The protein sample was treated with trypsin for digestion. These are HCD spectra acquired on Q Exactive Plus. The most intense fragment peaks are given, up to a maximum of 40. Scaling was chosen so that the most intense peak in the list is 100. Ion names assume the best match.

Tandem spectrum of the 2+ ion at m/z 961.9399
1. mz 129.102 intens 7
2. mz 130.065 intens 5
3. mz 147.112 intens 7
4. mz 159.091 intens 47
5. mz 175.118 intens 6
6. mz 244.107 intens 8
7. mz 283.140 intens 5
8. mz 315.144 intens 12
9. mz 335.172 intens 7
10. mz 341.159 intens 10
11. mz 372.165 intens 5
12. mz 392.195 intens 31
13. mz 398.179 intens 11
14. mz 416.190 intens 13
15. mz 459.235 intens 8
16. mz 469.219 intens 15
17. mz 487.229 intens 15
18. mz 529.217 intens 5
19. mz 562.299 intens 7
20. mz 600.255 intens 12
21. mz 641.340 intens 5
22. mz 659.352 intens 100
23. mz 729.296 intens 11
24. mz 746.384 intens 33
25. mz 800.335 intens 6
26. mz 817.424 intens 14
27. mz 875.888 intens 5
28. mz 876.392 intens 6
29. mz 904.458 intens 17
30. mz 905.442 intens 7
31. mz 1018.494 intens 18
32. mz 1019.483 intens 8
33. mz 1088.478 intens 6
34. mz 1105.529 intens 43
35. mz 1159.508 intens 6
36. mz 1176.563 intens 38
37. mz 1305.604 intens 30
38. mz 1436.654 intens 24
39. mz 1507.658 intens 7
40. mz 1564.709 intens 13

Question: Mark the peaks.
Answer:
mz,ion
659.352,y7
159.091,imm W
1105.529,y12
1176.563,y13
746.384,y8
392.195,y4
1305.604,y14
1436.654,y15
1018.494,y11
904.458,y10
469.219,b5-H2O
487.229,b5
817.424,y9
416.190,b4
1564.709,y17
600.255,b6-H2O
315.144,WGA internal
729.296,b7-H2O
398.179,b4-H2O
341.159,b3-H2O
459.235,a5
244.107,WG internal
562.299,y6
147.112,y1
129.102,y1-H2O
335.172,y3
800.335,b8-H2O
876.392,y18²⁺ 13C
875.888,y18²⁺

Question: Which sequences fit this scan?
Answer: ATWGAMEASNSASPGLGGMK
Confidence: 0.99

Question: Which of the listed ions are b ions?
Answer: b4 and b5.